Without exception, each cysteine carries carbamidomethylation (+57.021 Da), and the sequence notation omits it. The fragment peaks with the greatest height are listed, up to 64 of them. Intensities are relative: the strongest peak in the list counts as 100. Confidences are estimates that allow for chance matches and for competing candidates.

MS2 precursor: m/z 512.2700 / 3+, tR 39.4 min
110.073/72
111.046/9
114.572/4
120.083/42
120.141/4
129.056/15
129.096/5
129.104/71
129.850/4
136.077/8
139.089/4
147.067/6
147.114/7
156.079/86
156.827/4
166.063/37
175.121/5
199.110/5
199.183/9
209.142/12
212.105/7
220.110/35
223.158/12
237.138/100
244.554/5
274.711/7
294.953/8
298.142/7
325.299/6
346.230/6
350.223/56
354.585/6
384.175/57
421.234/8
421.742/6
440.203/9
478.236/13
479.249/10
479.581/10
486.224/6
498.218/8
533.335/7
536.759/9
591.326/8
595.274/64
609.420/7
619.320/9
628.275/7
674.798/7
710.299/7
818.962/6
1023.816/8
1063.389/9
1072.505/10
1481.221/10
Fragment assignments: 110.07: imm(H), 120.08: imm(F), 156.08: y1, 209.14: a2, 212.11: internal-PN, 237.14: b2, 298.14: y5²⁺, 350.22: b3, 384.18: y3, 440.20: internal-PNPM, 478.24: internal-SFKD, 479.25: y12³⁺, 479.58: y12³⁺ iso1, 498.22: y4, 536.76: y9²⁺, 595.27: y5, 710.30: y6, 1072.51: y9
Assignment: VHIISFKDPNPMH, 0.99
Formula: C70H107N19O18S
Share of listed intensity explained: 61%
Protein's organism: Homo sapiens
Residues whose order the peaks leave open: S5-K7, P11-M12

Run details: The origin of the sample is Homo sapiens. MS2 fragmentation method: HCD.